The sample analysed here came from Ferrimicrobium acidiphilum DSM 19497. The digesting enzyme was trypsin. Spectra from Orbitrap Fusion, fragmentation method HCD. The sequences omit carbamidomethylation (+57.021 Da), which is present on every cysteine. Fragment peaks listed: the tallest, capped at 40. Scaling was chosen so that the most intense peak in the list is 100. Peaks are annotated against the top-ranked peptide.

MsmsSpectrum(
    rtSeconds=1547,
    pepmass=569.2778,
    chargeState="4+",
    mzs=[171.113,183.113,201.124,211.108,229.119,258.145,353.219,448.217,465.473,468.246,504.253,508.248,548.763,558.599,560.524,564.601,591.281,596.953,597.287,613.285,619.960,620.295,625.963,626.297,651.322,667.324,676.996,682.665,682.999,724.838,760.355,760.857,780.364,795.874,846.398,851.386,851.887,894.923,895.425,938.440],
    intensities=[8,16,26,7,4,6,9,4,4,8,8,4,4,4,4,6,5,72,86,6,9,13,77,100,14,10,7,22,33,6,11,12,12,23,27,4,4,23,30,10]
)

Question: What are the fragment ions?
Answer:
y5	504.253
y6 +F	651.322
y7 +E	780.364
y11²⁺	667.324
y12²⁺ +D	724.838
y13²⁺ +A	760.355
y14²⁺ +A	795.874
y15²⁺ +T	846.398
y15³⁺	564.601
y16²⁺ +P	894.923
y16³⁺	596.953
y17²⁺ +S	938.440
y17³⁺	625.963
y19³⁺ +GL	682.665
b2 +EV	229.119
b17³⁺	619.960
b2-H2O	211.108
b5-H2O	468.246
a2	201.124
a3	258.145
internal-GL	171.113
y16³⁺ isotope	597.287
b17³⁺ isotope	620.295
y17³⁺ isotope	626.297
y19³⁺ isotope	682.999
y13²⁺ isotope	760.857
y16²⁺ isotope	895.425

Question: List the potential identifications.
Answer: EVGLSPTAADRYPHEFSGGQR [99%]